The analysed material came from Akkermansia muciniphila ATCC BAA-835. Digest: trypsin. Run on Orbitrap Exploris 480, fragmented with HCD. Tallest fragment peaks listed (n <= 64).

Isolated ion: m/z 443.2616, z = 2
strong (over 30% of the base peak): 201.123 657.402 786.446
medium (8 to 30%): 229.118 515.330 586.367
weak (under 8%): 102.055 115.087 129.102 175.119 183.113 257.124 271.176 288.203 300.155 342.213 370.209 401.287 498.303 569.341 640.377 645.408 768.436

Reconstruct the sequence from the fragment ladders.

The precursor is at m/z 443.2616, its charge is 2+, and its neutral mass is 884.509 Da.

The y ions, taken from the C-terminus, build up from water plus a proton (19.018):
y1 175.119: +156.101 = R
y2 288.203: +113.084 = L/I
y3 401.287: +113.084 = L/I
y4 515.330: +114.043 = N
y5 586.367: +71.037 = A
y6 657.402: +71.035 = A
y7 786.446: +129.044 = E
Gap from the last y ion to MH+: 99.07 = V

b series, read from the N-terminus, beginning at a proton (1.007):
b2 229.118: +228.111 = a gap consistent with D + L/I, or E + V, or M + P
b3 300.155: +71.037 = A

We match the spectrum to VEAANILR, calculated mass 884.508 Da. The mass differences alone cannot distinguish L from I.

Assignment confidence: secure
Peak labels: Imm-E 102.055, y1 175.119, a2 201.123, b2 229.118, int AAN 257.124, y2-NH3 271.176, y2 288.203, b3 300.155, int AANI 370.209, y3 401.287, y4-NH3 498.303, y4 515.330, y5-NH3 569.341, y5 586.367, y6-NH3 640.377, y6 657.402, y7-H2O 768.436, y7 786.446